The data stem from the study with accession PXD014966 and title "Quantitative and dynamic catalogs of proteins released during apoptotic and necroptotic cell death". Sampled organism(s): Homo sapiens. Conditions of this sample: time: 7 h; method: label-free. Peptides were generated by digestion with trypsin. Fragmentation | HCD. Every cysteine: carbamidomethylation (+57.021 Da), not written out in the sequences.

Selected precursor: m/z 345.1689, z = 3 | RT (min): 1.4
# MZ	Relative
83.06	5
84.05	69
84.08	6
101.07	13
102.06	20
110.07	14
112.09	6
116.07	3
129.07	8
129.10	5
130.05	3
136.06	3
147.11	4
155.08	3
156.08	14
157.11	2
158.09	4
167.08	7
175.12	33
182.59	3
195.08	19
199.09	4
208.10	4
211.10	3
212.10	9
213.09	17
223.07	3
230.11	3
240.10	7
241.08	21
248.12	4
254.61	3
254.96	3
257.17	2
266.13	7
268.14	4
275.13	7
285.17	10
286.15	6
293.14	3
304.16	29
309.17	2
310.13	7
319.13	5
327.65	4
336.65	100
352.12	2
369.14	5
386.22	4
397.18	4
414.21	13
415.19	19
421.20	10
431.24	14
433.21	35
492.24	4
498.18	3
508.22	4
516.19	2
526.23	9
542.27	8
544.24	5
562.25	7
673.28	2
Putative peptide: RQEQAGAHH
Assignment confidence: 99%
Close rivals: n/a
Mods: none | Molecular formula: C41H64N18O14 | Theoretical neutral mass: 1032.4849 Da | Error: -0.1 ppm | Bond coverage: 7 of 8 | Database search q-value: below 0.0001 | Source protein: Cytochrome c oxidase assembly factor 4 homolog, mitochondrial (COA4, Q9NYJ1) | Location: 79-87 | Taxon: Homo sapiens | Precursor neutral mass: 1032.485 Da
Annotation: 156.08: y1 | 293.14: y2 | 182.59: y3++ | 421.20: y4 | 211.10: y4++ | 492.24: y5 | 285.17: b2 | 414.21: b3 | 542.27: b4 | 275.13: y2-H2O | 268.14: b2-NH3 | 397.18: b3-NH3 | 199.09: b3-NH3++ | 257.17: a2 | 386.22: a3 | 84.05: immonium E-H2O | 101.07: immonium Q | 102.06: immonium E | 110.07: immonium H | 112.09: immonium R-NH3